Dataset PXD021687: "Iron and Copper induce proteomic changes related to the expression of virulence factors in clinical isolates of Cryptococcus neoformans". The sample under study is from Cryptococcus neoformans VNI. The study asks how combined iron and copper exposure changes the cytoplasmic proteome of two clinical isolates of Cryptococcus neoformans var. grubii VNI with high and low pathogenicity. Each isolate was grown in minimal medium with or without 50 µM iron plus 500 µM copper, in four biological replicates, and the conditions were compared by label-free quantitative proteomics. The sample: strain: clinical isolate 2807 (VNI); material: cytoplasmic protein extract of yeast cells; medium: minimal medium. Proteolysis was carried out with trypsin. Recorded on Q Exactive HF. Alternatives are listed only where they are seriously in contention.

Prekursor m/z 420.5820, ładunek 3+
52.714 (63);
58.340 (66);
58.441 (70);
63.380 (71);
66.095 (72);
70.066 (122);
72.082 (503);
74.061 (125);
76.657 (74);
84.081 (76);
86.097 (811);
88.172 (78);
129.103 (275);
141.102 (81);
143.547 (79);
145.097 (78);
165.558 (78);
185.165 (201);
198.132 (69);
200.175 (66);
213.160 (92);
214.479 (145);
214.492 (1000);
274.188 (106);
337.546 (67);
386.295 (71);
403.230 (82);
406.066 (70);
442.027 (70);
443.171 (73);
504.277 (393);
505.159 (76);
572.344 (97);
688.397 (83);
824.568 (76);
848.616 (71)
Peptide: KTAATVAITEVR
Certainty: 90%
Runners-up: none found
Modifications: none | Formula: C54H98N16O18 | Explained intensity: 40% | Bonds covered: 4 of 11 | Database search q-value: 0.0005 | Measured neutral mass: 1258.724 Da
Peak identities: 72.082 = V immonium | 74.061 = T immonium | 84.081 = K-17 immonium | 86.097 = L/I immonium | 274.188 = y2 | 403.230 = y3 | 504.277 = y4 | 572.344 = b6 | 688.397 = y6